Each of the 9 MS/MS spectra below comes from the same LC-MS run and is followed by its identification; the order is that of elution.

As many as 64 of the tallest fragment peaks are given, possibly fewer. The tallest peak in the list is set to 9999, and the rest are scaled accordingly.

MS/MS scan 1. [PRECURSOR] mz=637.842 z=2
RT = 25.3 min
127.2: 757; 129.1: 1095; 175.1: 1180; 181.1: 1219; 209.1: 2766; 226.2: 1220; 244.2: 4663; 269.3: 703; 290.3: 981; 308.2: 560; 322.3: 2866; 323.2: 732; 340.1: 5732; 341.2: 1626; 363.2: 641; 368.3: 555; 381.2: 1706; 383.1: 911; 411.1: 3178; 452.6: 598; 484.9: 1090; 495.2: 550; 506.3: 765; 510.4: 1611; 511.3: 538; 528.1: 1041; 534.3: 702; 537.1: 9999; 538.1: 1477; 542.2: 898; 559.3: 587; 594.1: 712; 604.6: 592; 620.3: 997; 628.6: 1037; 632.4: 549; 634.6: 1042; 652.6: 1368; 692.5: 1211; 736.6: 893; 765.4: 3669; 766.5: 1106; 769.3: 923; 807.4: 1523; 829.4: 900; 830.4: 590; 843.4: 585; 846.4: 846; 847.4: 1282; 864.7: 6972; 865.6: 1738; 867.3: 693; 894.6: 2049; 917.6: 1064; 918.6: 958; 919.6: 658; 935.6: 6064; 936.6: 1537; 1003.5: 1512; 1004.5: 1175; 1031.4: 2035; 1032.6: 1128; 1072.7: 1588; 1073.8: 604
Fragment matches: 129.1 = y1-H2O | 175.1 = a2 | 226.2 = y2-H2O | 244.2 = y2 | 322.3 = b3-H2O | 340.1 = b3 | 363.2 = y3-H2O | 381.2 = y3 | 383.1 = a4 or y6^2 | 411.1 = b4 | 510.4 = b5 | 511.3 = b5 13C | 537.1 = y9^2 or y4 | 652.6 = y5 | 765.4 = y6 | 766.5 = y6 13C | 864.7 = y7 | 865.6 = y7 13C | 894.6 = b8 | 917.6 = y8-H2O | 935.6 = y8 | 936.6 = y8 13C | 1031.4 = b9 | 1032.6 = b9 13C | 1072.7 = y9 | 1073.8 = y9 13C
Assignment: AMHAVIDRHPK, 99%
Observed mass: 1273.669 Da
Stretches of unproven order: A1-M2, D7-R8, P10-K11

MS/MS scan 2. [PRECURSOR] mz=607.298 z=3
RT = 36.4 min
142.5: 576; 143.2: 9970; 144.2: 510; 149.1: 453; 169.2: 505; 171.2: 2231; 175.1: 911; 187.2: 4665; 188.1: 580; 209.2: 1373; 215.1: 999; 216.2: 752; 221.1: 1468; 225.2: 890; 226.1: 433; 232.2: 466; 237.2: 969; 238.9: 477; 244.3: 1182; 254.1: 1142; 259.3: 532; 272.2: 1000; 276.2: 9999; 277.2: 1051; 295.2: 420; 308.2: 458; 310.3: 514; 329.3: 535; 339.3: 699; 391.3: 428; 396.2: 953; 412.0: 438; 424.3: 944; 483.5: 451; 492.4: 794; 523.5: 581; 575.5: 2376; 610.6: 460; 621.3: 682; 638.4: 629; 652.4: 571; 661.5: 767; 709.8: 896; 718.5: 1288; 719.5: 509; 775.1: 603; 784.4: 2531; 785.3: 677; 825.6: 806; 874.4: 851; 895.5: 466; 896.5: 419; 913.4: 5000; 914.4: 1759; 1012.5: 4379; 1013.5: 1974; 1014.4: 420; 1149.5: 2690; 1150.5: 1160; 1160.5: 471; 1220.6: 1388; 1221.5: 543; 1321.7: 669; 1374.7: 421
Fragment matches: 143.2 = a2 | 171.2 = b2 | 175.1 = y1 | 244.3 = a3 | 254.1 = b3-H2O | 272.2 = b3 | 276.2 = y2 | 391.3 = y3 | 492.4 = y4 | 575.5 = y9^2 | 621.3 = y5 | 652.4 = y11-H2O^2 | 661.5 = y11^2 | 709.8 = y12-NH3^2 or y12-H2O^2 | 718.5 = y12^2 | 775.1 = y13^2 | 784.4 = y6 | 785.3 = y6 13C | 825.6 = y14^2 | 895.5 = y7-H2O | 913.4 = y7 | 914.4 = y7 13C | 1012.5 = y8 | 1013.5 = y8 13C | 1149.5 = y9 | 1150.5 = y9 13C | 1220.6 = y10 | 1221.5 = y10 13C | 1321.7 = y11
Assignment: GITINTAHVEYETDTR, 99%
Observed mass: 1818.872 Da
Stretches of unproven order: G1-I2

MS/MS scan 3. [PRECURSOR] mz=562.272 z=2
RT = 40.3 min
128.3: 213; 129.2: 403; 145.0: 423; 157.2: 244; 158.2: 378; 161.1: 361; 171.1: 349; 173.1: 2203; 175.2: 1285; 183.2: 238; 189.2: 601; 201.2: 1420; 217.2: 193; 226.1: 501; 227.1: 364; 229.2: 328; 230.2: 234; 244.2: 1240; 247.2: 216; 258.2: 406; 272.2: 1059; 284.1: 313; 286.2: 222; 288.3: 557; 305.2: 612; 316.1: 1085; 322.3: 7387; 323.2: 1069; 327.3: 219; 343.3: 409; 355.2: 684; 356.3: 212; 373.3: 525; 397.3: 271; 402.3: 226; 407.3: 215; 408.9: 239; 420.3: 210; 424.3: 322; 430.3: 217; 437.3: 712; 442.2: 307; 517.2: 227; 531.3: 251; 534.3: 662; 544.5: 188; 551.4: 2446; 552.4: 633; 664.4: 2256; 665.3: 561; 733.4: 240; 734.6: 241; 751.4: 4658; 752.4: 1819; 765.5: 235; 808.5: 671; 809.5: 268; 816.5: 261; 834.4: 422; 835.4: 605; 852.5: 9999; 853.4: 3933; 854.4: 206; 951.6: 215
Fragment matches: 145.0 = a2 | 157.2 = y1-H2O | 158.2 = y1-NH3 | 173.1 = b2 | 175.2 = y1 | 244.2 = a3 | 272.2 = b3 | 305.2 = y2-NH3 | 322.3 = y2 | 355.2 = b4-H2O | 356.3 = b4-H2O 13C | 373.3 = b4 | 420.3 = y3-NH3 | 437.3 = y3 | 442.2 = b5-H2O | 534.3 = y4-NH3 | 551.4 = y4 | 552.4 = y4 13C | 664.4 = y5 | 665.3 = y5 13C | 733.4 = y6-H2O | 751.4 = y6 | 752.4 = y6 13C | 834.4 = y7-H2O | 852.5 = y7 | 853.4 = y7 13C | 951.6 = y8
Assignment: DGVTSINDFR, 99%
Observed mass: 1122.529 Da
Stretches of unproven order: D1-G2

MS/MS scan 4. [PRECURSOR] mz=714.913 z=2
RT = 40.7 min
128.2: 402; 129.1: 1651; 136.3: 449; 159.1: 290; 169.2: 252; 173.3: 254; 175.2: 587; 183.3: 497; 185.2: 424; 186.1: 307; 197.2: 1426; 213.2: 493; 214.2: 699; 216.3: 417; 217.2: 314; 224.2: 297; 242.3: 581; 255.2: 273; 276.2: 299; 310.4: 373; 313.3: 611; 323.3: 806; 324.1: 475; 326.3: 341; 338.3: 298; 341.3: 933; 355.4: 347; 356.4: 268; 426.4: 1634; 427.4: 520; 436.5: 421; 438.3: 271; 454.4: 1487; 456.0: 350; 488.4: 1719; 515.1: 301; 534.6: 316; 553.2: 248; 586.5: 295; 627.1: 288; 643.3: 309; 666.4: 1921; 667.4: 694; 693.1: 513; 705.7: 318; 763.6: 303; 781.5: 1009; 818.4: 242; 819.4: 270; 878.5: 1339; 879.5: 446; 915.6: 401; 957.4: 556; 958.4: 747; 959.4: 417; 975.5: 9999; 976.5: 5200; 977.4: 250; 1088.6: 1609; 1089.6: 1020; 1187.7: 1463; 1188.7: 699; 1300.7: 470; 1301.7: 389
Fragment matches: 136.3 = immonium Y | 175.2 = y1 | 214.2 = a2 | 224.2 = b2-H2O | 242.3 = b2 | 313.3 = a3 | 323.3 = b3-H2O | 341.3 = b3 | 426.4 = a4 | 436.5 = b4-H2O | 454.4 = b4 | 488.4 = y9^2 | 534.6 = b5-NH3 | 553.2 = y5 | 666.4 = y6 | 667.4 = y6 13C | 763.6 = b7 | 781.5 = y7 | 878.5 = y8 | 879.5 = y8 13C | 957.4 = y9-H2O | 958.4 = y9-NH3 | 959.4 = y9-NH3 13C | 975.5 = y9 | 976.5 = y9 13C | 1088.6 = y10 | 1089.6 = y10 13C | 1187.7 = y11 | 1188.7 = y11 13C | 1300.7 = y12 | 1301.7 = y12 13C
Assignment: KLVIPPDLAYGSR, 99%
Observed mass: 1427.811 Da
Stretches of unproven order: A9-S12

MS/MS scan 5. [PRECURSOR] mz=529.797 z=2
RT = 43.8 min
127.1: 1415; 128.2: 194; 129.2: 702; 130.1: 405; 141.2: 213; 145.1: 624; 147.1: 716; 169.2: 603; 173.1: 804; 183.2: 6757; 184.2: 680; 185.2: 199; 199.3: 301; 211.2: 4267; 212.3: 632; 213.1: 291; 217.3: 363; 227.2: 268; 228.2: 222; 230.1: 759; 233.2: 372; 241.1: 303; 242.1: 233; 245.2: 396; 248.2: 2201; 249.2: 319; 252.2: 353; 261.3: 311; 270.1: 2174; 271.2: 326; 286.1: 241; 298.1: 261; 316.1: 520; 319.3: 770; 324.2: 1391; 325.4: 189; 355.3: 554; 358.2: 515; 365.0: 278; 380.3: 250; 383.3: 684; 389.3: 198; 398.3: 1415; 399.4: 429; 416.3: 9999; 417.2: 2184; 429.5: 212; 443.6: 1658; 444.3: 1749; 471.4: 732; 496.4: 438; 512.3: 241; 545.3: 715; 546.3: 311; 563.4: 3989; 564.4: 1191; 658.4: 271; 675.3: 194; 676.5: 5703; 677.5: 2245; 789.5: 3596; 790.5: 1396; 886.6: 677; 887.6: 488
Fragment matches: 129.2 = y1-H2O | 145.1 = a2 | 147.1 = y1 | 173.1 = b2 | 230.1 = y2-H2O | 248.2 = y2 | 252.2 = b3-H2O | 270.1 = b3 | 319.3 = y3 | 355.3 = a4 | 383.3 = b4 | 398.3 = y4-H2O | 399.4 = y4-H2O 13C | 416.3 = y4 | 417.2 = y4 13C | 444.3 = y8^2 | 496.4 = b5 | 545.3 = y5-H2O | 563.4 = y5 | 564.4 = y5 13C | 658.4 = y6-H2O | 676.5 = y6 | 677.5 = y6 13C | 789.5 = y7 | 790.5 = y7 13C | 886.6 = y8 | 887.6 = y8 13C
Assignment: GDPLLFPATK, 99%
Observed mass: 1057.579 Da
Stretches of unproven order: G1-D2

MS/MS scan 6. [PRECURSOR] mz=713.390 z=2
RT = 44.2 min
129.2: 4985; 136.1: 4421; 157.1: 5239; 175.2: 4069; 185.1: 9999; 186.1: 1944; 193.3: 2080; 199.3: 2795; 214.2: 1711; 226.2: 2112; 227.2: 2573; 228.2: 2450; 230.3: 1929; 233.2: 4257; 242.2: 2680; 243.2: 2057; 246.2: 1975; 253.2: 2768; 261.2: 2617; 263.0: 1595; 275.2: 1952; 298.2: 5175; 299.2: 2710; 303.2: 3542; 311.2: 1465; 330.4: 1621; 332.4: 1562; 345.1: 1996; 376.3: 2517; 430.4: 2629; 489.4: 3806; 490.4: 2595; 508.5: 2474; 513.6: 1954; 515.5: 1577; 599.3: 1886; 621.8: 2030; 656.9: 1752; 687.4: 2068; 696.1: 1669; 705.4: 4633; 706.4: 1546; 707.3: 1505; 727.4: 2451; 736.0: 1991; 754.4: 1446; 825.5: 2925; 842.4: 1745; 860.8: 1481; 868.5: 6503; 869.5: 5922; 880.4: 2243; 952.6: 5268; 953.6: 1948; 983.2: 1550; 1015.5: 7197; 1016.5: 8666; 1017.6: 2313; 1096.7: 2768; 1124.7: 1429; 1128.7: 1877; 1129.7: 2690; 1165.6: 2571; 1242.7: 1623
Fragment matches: 136.1 = immonium Y | 157.1 = a2 | 175.2 = y1 | 185.1 = b2 | 298.2 = b3 | 303.2 = y2 | 489.4 = y4 | 508.5 = y8^2 | 656.9 = y11^2 | 687.4 = y6-H2O | 705.4 = y6 | 706.4 = y6 13C | 868.5 = y7 | 1015.5 = y8 | 1128.7 = y9
Assignment: LALLFYTDGEKR, 99%
Observed mass: 1424.765 Da
Stretches of unproven order: T7-D8, G9-E10

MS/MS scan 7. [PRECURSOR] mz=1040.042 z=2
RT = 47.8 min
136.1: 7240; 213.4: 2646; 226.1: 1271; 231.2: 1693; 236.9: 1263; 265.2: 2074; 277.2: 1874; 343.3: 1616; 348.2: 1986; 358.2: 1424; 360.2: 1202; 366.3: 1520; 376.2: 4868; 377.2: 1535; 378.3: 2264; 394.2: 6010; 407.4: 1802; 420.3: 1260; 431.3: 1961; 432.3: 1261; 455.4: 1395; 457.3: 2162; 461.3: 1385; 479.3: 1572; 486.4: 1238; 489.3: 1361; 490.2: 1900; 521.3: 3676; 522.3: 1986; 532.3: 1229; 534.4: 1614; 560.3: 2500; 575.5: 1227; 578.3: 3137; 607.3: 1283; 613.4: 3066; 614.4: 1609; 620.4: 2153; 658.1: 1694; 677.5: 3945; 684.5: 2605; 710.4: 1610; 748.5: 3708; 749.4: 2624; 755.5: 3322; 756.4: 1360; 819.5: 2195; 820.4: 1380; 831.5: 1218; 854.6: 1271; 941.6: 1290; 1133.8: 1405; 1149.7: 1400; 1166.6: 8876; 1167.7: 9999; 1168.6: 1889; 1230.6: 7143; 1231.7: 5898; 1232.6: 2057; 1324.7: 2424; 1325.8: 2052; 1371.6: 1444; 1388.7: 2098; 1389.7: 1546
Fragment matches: 136.1 = immonium Y | 231.2 = b2 | 277.2 = y2-NH3 | 366.3 = a3 | 376.2 = b3-H2O | 377.2 = b3-H2O 13C | 394.2 = b3 | 407.4 = y3 | 479.3 = a4 | 489.3 = b4-H2O | 521.3 = y4 | 560.3 = b5-H2O | 578.3 = b5 | 620.4 = y5 | 677.5 = y6 | 748.5 = y7 or b7 | 819.5 = y8 | 820.4 = y8 13C | 831.5 = b8-H2O | 1133.8 = y12 | 1230.6 = y13 | 1231.7 = y13 13C | 1388.7 = y15 | 1389.7 = y15 13C
Assignment: ETYLALGTPGASVAAGVNLM(+15.99)K, 99%
Observed mass: 2078.069 Da
Stretches of unproven order: E1-T2, L4-A5, G7-T8, G10-V13, L19-K21

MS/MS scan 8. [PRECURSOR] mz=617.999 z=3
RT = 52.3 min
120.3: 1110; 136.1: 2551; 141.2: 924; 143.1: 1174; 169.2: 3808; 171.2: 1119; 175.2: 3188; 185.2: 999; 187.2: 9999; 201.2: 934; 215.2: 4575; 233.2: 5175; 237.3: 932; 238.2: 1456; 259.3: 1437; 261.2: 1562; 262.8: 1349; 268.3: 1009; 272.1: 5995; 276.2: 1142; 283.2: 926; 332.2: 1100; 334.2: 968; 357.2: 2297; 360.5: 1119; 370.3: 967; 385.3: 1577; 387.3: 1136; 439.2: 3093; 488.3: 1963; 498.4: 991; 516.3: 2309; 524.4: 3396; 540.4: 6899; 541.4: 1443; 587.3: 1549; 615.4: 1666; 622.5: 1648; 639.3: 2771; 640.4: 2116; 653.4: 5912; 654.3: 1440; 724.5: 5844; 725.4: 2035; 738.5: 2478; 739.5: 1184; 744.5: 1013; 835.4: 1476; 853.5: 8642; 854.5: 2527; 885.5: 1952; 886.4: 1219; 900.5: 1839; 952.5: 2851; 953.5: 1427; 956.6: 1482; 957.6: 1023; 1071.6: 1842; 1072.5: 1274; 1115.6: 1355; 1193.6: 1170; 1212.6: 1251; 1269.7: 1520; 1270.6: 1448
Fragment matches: 136.1 = immonium Y | 175.2 = y1 | 187.2 = a2 | 215.2 = b2 | 272.1 = b3 | 276.2 = y2 | 357.2 = a4 | 360.5 = b8-H2O^2 | 385.3 = b4 | 439.2 = y3 | 540.4 = y4 | 541.4 = y4 13C | 622.5 = b7-H2O | 653.4 = y5 | 654.3 = y5 13C | 724.5 = y6 | 725.4 = y6 13C | 835.4 = y7-H2O | 853.5 = y7 | 854.5 = y7 13C | 900.5 = b9 | 952.5 = y8 | 953.5 = y8 13C | 1115.6 = y9 | 1212.6 = y10 | 1269.7 = y11 | 1270.6 = y11 13C
Assignment: TLGLPTGPYVEALTYTR, 99%
Observed mass: 1850.975 Da
Stretches of unproven order: T1-L2, P5-T6

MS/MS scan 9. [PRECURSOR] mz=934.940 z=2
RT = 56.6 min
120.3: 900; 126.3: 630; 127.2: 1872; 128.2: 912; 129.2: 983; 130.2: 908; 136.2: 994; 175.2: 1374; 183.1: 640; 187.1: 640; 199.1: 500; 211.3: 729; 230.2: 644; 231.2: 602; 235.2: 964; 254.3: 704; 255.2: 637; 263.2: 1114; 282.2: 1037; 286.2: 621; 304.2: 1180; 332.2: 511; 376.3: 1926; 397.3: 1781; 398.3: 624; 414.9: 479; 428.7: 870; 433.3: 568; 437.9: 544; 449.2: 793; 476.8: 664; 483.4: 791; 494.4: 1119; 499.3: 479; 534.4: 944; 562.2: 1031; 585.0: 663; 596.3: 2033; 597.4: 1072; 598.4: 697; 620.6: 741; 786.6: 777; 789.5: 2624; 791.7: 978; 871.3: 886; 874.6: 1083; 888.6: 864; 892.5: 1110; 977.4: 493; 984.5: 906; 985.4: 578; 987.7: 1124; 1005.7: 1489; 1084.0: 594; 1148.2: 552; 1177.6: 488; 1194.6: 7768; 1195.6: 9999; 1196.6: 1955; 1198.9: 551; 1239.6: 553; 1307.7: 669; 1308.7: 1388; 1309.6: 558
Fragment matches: 120.3 = immonium F | 136.2 = immonium Y | 175.2 = y1 | 187.1 = b2 | 282.2 = b3-H2O | 286.2 = y2-H2O | 304.2 = y2 | 397.3 = b4-H2O | 398.3 = b4-H2O 13C | 433.3 = y3 | 562.2 = b5 | 596.3 = y4 | 871.3 = y6 | 984.5 = y7 | 985.4 = y7 13C | 1177.6 = y9-NH3 | 1194.6 = y9 | 1307.7 = y10
Assignment: EGIDFLPLIC(+57.02)DYEER, 99%
Observed mass: 1867.865 Da
Stretches of unproven order: E1-G2, I3-F5, P7-L8, C10-D11

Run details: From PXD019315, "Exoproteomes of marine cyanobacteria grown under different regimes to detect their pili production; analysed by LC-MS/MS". Species of origin: Synechococcus sp. The study asks whether a type IV pilus helps marine picocyanobacteria stay suspended in the water column. Exoproteomes and cellular proteomes of wild-type Synechococcus sp. WH7803 were compared with a pili deletion mutant grown in ASW medium under optimal conditions. The sample: strain: WH7803; genotype: wild type; medium: ASW medium. Proteolysis was carried out with trypsin. Acquired on Orbitrap Fusion with HCD. Fragment masses are of low resolution, good to about 0.5 m/z.